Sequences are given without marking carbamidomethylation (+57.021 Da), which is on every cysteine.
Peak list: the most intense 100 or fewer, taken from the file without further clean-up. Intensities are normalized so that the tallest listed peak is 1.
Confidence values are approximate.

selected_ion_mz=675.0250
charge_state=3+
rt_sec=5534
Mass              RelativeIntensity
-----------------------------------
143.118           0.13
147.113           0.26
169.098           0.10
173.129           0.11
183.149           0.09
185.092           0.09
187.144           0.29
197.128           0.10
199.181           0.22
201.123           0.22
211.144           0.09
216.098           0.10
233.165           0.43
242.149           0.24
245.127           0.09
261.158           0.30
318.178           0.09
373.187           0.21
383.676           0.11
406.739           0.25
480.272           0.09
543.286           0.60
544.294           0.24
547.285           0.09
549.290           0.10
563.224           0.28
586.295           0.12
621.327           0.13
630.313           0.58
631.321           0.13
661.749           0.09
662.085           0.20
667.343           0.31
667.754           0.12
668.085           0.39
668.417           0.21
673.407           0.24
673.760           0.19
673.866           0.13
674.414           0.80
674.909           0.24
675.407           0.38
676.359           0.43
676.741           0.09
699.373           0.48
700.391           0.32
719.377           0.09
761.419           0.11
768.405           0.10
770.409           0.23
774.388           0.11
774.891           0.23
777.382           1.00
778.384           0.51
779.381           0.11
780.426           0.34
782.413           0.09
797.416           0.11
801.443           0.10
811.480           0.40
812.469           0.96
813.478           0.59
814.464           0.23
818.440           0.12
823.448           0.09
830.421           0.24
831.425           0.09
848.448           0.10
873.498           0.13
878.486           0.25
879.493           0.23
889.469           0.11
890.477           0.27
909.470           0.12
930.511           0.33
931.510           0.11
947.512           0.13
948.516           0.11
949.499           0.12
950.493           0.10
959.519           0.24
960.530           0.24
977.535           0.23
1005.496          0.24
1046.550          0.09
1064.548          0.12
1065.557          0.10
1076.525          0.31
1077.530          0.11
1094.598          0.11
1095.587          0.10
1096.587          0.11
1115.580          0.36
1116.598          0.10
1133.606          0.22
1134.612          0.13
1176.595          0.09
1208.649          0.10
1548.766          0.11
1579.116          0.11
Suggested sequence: DSVRQIIFSSLFSPQGNK
How sure: 99%
Theoretical neutral mass: 2022.0534 Da
Share of listed intensity explained: 39%
Backbone bonds with an ion: 12 of 17
Protein: Integrator complex subunit 15 (INTS15, Q96N11)
Taxon: Homo sapiens
Neutral mass: 2022.053 Da
Residues the ladder does not order: D1-Q5, P14-Q15
Peak labels: 147.113 -> y1; 261.158 -> y2; 318.178 -> y3; 406.739 -> b7^2; 480.272 -> b8^2; 543.286 -> y5; 544.294 -> y5 M+1; 586.295 -> b5; 630.313 -> y6; 631.321 -> y6 M+1; 699.373 -> b6; 719.377 -> y13^2; 777.382 -> y7; 778.384 -> y7 M+1; 779.381 -> y7 M+2; 780.426 -> b14-H2O^2; 812.469 -> b7; 813.478 -> b7 M+1; 890.477 -> y8; 959.519 -> b8; 960.530 -> b8 M+1; 1046.550 -> b9; 1064.548 -> y10; 1065.557 -> y10 M+1; 1115.580 -> b10-H2O; 1133.606 -> b10; 1134.612 -> b10 M+1

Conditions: Species of origin: Homo sapiens. The sample: strain: NB4; material: cells; medium: RPMI-1640; method: label-free nanoLC-MS/MS, Q Exactive, Top10 HCD. Protein cleavage by trypsin. The fragments were produced by HCD.